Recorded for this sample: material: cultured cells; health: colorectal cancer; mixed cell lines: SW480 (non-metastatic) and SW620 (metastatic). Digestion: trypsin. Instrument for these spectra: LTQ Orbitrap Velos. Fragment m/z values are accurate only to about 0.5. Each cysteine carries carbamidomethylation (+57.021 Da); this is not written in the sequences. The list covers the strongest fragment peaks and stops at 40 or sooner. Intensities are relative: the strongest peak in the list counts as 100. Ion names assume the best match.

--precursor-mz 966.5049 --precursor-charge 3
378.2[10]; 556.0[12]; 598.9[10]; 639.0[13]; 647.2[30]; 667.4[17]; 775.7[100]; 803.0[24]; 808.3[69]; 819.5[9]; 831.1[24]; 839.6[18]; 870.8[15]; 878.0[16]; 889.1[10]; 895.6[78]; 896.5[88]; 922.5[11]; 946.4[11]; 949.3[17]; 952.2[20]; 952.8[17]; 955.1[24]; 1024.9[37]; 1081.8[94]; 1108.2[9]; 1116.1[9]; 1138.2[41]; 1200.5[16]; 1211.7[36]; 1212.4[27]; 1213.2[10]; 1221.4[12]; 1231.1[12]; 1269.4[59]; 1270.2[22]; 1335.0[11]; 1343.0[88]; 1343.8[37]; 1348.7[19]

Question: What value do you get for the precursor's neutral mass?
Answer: A neutral mass of 2896.493 Da follows from (m/z − 1.00728) × 3.

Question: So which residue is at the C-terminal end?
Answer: Arginine (R).

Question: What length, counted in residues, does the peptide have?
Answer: It contains 28 residues.

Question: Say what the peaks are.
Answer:
ion	m/z
y8²⁺	378.2
y13²⁺	598.9
y14²⁺ +P	647.2
y17²⁺ +GQA	775.7
y18²⁺ +Q	839.6
y21²⁺ +EKL	1024.9
y22²⁺ +N	1081.8
y23²⁺ +L	1138.2
y24²⁺ +F	1211.7
y24³⁺	808.3
y25²⁺ +D	1269.4
y26²⁺ +F	1343.0
y26³⁺	895.6
b11	1348.7
b14²⁺ +GQA	803.0

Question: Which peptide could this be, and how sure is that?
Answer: NVFDFLNEKLQGQAPGALEAGAAPAGRR
Confidence in the match: firm

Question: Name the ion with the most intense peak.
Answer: What appears at m/z 775.7 is y17²⁺, namely the last 17 residues (GQAPGALEAGAAPAGRR), charge 2+.

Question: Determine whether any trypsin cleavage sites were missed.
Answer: 2, located after K9 and R27.